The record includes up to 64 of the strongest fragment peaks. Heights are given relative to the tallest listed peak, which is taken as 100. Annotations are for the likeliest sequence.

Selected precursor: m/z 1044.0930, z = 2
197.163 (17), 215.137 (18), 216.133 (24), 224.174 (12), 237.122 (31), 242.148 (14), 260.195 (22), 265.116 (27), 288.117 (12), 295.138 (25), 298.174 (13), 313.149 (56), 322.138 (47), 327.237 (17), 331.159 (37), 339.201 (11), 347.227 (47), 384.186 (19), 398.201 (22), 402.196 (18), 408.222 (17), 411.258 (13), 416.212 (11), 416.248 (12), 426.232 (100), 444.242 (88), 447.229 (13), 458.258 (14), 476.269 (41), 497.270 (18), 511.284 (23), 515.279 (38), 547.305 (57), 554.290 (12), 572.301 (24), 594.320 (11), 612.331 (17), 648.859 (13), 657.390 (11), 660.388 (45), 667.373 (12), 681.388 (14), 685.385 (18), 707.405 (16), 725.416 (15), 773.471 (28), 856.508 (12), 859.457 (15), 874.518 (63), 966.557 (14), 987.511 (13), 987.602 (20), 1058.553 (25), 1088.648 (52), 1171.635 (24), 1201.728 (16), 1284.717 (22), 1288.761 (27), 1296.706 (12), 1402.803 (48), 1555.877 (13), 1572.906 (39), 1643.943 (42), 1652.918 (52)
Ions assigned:
260.195,y2 +LK
347.227,y3 +S
476.269,y4 +E
547.305,y5 +A
660.388,y6 +L
773.471,y7 +L
874.518,y8 +T
987.602,y9 +I
1088.648,y10 +T
1201.728,y11 +L
1288.761,y12 +S
1402.803,y13 +N
1572.906,y15 +GI
1643.943,y16 +A
331.159,b3 +DSK
444.242,b4 +L
515.279,b5 +A
572.301,b6 +G
685.385,b7 +I
458.258,y4-H2O
856.508,y8-H2O
1555.877,y15-NH3
313.149,b3-H2O
426.232,b4-H2O
497.270,b5-H2O
554.290,b6-H2O
667.373,b7-H2O
1296.706,b13-H2O
648.859,b13-H2O^2
416.248,a4
657.390,a7
215.137,internal LT
216.133,internal SK
242.148,internal LAG
288.117,internal AES
416.212,internal NSLT
Assignment: DSKLAGINSLTITLLAESLK
Confidence: 99%
Also possible: -
Chemical formula: C92H163N23O31 | Monoisotopic mass: 2086.1885 Da | Protein: Lipid/polyisoprenoid-binding YceI-like domain-containing protein (Fjoh_1781, A5FJ05) | Location: 63-82 | Organism: Flavobacterium johnsoniae | Order taken from the database: D1-K3, L19-K20
Further peaks fit a co-eluting peptide: TYGIPASIILAQGILESGAGR [z=2] - b2 265.116, b3 322.138, y5 447.229, y9 859.457, y10 987.511, y11 1058.553, y12 1171.635, y13 1284.717, y17 1652.918

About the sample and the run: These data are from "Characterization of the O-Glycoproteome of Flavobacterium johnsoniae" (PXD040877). Biological source: Flavobacterium johnsoniae UW101. Experimental condition: strain: UW101; material: soluble fraction; extract: SDS-PAGE gel bands, trypsin digest. enzyme=trypsin. Acquisition instrument: Orbitrap Fusion Lumos.